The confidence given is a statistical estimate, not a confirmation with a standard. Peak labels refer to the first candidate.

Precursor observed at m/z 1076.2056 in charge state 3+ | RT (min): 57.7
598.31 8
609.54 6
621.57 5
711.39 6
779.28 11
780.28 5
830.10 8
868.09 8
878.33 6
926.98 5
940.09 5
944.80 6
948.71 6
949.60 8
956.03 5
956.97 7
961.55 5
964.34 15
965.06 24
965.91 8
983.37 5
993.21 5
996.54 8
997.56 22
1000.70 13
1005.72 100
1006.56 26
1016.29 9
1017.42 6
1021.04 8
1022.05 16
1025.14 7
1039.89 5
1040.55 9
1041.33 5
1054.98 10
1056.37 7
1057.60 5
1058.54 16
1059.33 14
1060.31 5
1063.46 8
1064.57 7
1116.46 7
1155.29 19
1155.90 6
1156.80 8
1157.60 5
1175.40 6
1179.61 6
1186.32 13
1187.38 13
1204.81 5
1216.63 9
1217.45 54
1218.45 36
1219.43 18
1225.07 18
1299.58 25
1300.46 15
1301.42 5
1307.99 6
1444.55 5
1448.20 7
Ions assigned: 779.28 y6, 878.33 y7 +V, 1217.45 y10 +PEL, 1444.55 y12 +NI, 964.34 y16++, 1021.04 y17++ +L, 1179.61 y20++ +FGI, 1016.29 b9, 1186.32 b11 +GI, 1299.58 b12 +L, 1005.72 b18++, 1225.07 b22++, 1056.37 b10-NH3, 996.54 b18-H2O++, 780.28 y6 iso1, 1017.42 b9 iso1, 1187.38 b11 iso1, 1218.45 y10 iso1
Plausible peptides: {"DSLSSHNQFGILPLSWNIPELVNM[Oxidation]GQWK": 0.90}
PTMs: oxidation on M24
Molecular formula: C146H220N38O43S
Theoretical neutral mass: 3225.5917 Da
Error: +1.0 ppm
Explained intensity: 46%
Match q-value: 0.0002
Protein match: Complement C3 (C3, A0A9L0RG95)
Position in protein: 251-278
Organism: Equus caballus
Observed mass: 3225.595 Da
Stretches of unproven order: D1-Q8, G10-I11, P13-W16, N17-I18, P19-L21, N23-K28

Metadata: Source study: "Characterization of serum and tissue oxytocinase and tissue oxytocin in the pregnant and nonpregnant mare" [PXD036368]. The sample was taken from Equus caballus. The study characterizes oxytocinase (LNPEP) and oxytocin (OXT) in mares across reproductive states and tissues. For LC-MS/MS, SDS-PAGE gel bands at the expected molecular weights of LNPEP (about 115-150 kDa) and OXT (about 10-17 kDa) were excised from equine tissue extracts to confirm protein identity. The peptides come from proteins digested with trypsin. Tandem mass spectra were obtained on Orbitrap Fusion. Fragment tolerance: 0.5 m/z.